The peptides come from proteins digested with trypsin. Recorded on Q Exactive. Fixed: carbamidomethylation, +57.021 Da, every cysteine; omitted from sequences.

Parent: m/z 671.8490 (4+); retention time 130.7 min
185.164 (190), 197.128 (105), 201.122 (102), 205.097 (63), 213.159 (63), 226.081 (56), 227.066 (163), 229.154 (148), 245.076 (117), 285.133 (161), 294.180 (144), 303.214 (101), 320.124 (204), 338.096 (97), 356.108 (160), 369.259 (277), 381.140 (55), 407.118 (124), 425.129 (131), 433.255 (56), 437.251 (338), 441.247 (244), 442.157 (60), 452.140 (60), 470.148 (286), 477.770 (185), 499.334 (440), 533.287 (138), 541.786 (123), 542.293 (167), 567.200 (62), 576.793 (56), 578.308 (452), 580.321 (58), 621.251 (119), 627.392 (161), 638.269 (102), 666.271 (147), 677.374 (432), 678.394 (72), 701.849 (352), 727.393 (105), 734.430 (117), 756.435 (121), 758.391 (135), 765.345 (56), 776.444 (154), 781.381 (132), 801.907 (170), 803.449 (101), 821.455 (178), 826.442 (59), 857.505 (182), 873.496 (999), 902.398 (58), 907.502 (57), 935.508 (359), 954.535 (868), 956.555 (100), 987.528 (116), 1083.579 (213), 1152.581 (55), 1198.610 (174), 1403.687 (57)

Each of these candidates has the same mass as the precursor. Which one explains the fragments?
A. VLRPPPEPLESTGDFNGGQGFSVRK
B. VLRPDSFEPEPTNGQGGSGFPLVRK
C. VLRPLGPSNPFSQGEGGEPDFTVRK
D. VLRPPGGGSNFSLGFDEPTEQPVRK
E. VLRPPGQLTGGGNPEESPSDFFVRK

Answer: D
Compare the matched b and y ions: 5 for A, 3 for B, 3 for C, 18 for D and 5 for E.

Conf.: 0.99
What each peak is:
- 303.21: y2
- 499.33: y4
- 627.39: y5
- 756.44: y6
- 954.54: y8
- 477.77: y8^2+
- 1083.58: y9
- 542.29: y9^2+
- 1198.61: y10
- 701.85: y12^2+
- 758.39: y13^2+
- 801.91: y14^2+
- 213.16: b2
- 369.26: b3
- 734.43: b8
- 821.46: b9
- 935.51: b10
- 541.79: b11^2+
- 803.45: b9-H2O
- 1152.58: b12-NH3
- 576.79: b12-NH3^2+
- 185.16: a2
- 197.13: int PV
- 201.12: int SL
- 205.10: int GF
- 227.07: int DE-H2O
- 245.08: int DE
- 320.12: int GFD